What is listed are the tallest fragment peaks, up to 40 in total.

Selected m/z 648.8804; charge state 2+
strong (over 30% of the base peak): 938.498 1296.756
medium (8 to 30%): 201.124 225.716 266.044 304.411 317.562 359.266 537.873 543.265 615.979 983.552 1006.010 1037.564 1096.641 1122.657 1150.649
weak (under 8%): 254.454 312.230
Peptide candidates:
1. SILNFLIDVLK and a sodium ion in place of a proton (+21.982 Da), position not fixed by the fragments: probable, 90%
Species: Saccharomyces cerevisiae
Annotation: 201.12: b2 | 359.27: y3 | 938.50: b8 | 983.55: y8 | 1037.56: b9 | 1096.64: y9 | 1122.66: a10 | 1150.65: b10 | 1296.76: precursor

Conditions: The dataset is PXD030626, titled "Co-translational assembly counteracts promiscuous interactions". Sample organism: Saccharomyces cerevisiae. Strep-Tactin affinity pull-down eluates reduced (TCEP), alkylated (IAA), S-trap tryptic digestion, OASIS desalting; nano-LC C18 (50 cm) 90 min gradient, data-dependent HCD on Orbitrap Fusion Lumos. Conditions of this sample: material: affinity pull-down eluate. enzyme=trypsin. Instrument used: Orbitrap Fusion Lumos. The peak lists were processed by MaxQuant, which moves fragments of known charge to their 1+ m/z.